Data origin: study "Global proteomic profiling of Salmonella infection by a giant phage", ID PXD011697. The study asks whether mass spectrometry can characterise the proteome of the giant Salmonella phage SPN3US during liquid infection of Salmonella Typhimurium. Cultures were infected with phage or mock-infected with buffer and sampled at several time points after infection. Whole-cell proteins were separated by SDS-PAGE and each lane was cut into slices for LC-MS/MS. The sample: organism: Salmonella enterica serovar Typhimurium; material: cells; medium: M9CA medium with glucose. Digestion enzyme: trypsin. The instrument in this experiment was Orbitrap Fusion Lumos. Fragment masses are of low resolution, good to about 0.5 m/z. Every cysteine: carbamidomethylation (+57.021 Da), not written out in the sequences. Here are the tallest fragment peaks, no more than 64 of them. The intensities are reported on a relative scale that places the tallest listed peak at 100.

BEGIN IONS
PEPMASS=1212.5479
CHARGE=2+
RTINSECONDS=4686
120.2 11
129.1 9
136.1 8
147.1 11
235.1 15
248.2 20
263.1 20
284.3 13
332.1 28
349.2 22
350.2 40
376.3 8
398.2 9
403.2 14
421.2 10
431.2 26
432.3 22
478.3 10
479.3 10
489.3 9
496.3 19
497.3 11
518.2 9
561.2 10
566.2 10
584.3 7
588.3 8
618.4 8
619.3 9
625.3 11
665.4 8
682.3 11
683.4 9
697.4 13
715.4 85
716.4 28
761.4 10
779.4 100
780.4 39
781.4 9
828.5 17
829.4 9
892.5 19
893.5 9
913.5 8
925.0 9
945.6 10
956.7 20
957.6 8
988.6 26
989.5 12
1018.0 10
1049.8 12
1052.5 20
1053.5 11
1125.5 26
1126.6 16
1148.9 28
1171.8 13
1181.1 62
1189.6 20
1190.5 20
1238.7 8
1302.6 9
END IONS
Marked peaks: y1-H2O (129.1), Y immonium (136.1), y1 (147.1), a2 (235.1), y2 (248.2), b2 (263.1), b3-H2O (332.1), y3 (349.2), b3 (350.2), a4 (421.2), b4-H2O (431.2), y4-H2O (478.3), y4 (496.3), b5-H2O (518.2), y5 (625.3), b6-H2O or y6-NH3 (665.4), y6 (682.3), b6 (683.4), y7-H2O (761.4), y7 (779.4), y7 isotope (780.4), y8 (892.5), y8 isotope (893.5), y16^2 (988.6), y9 (1052.5), y9 isotope (1053.5), y10 (1189.6), y11 (1302.6)
Assignment: FDSVSM(+15.99)YYLLHCLPGEM(+15.99)TTK
ID confidence: very strong
Mods: oxidation on M6 and oxidation on M17; Calculated mass: 2423.0847 Da; Precursor error: -1.4 ppm; Cleavages seen: 15 of 19; Observed mass: 2423.081 Da; Stretches of unproven order: F1-D2, S5-M6, Y7-L9